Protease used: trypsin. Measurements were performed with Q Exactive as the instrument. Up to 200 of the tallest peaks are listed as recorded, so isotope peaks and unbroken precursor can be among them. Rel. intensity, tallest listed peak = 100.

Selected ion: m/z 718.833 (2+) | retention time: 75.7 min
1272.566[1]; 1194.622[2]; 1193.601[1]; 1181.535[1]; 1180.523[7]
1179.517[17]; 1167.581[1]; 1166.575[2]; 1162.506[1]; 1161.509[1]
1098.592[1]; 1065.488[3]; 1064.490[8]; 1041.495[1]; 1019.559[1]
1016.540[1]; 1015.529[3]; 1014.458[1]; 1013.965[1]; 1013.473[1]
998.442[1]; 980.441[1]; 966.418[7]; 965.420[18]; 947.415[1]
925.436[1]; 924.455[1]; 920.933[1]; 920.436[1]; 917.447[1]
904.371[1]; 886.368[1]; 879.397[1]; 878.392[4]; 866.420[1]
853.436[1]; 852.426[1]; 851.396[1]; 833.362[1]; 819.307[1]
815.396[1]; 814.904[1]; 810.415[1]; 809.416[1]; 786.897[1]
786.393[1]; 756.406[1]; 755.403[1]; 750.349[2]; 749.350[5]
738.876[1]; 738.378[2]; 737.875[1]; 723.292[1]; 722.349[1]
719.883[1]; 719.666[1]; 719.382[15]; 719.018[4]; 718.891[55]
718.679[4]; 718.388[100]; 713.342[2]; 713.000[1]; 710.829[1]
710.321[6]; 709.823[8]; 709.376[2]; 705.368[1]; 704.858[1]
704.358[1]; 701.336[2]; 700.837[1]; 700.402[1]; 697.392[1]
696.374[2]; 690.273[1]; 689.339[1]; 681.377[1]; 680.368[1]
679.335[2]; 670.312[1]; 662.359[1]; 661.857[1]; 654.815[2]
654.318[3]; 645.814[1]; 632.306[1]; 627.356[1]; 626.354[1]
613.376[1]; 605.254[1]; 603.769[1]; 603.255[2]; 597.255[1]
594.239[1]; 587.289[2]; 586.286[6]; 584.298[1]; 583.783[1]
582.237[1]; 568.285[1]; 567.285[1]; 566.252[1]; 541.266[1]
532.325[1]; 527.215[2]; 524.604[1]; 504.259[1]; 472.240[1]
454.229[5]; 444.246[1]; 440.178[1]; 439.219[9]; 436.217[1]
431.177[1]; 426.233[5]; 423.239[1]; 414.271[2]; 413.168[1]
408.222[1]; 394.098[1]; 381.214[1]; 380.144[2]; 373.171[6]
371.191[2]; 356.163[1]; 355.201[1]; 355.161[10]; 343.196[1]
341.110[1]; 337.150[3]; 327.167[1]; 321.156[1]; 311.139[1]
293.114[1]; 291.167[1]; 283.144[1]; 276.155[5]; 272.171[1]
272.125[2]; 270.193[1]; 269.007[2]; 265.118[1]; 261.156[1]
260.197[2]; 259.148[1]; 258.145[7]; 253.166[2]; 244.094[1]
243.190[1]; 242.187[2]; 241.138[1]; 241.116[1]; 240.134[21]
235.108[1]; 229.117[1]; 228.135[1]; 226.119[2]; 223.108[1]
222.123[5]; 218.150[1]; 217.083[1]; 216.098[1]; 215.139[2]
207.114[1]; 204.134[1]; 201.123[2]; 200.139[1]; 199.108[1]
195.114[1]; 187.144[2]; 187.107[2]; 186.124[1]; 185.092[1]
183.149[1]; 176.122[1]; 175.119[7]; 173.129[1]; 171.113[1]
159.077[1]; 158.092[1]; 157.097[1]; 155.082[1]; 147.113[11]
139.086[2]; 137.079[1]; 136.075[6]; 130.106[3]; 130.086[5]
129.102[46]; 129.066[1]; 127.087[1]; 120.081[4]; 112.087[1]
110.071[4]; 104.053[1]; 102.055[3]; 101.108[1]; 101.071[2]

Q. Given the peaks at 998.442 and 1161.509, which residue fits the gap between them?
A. The observed gap, 163.067, agrees with the residue mass of tyrosine (Y), 163.063.

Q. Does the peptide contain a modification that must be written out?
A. No, none.

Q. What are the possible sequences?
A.
#1 EKDVSEYFYEK: almost certain

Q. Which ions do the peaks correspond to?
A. 147.113 (y(1)), 276.155 (y(2)), 439.219 (y(3)), 586.286 (y(4)), 749.350 (y(5)), 878.392 (y(6)), 965.420 (y(7)), 1064.490 (y(8)), 1179.517 (y(9)), 258.145 (b(2)), 373.171 (b(3)), 472.240 (b(4)), 998.442 (b(8)), 1161.509 (b(9)), 129.102 (y(1)-18), 130.086 (y(1)-17), 947.415 (y(7)-18), 240.134 (b(2)-18), 241.116 (b(2)-17), 355.161 (b(3)-18), 454.229 (b(4)-18), 541.266 (b(5)-18), 833.362 (b(7)-18), 980.441 (b(8)-18), 102.055 (a(1)), 444.246 (a(4)), 709.823 (precursor-18^2), 187.107 (VS internal), 217.083 (SE internal), 265.118 (EY-28 internal), 283.144 (YF-28 internal), 293.114 (EY internal), 311.139 (YF internal), 343.196 (KDV internal), 380.144 (SEY internal), 431.177 (DVSE internal), 440.178 (EYF internal), 527.215 (SEYF internal), 101.108 (imm. K), 120.081 (imm. F), 136.075 (imm. Y), 130.106 (y(1)-18 isotope), 137.079 (imm. Y isotope), 241.138 (b(2)-18 isotope), 259.148 (b(2) isotope), 356.163 (b(3)-18 isotope), 587.289 (y(4) isotope), 710.321 (precursor-18^2 isotope), 710.829 (precursor-18^2 2nd isotope), 750.349 (y(5) isotope), 879.397 (y(6) isotope), 966.418 (y(7) isotope), 1065.488 (y(8) isotope), 1162.506 (b(9) isotope), 1180.523 (y(9) isotope), 1181.535 (y(9) 2nd isotope)

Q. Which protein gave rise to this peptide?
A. Centrosome-associated protein 350 (CEP350, Q5VT06, Homo sapiens), residues 2605 to 2615.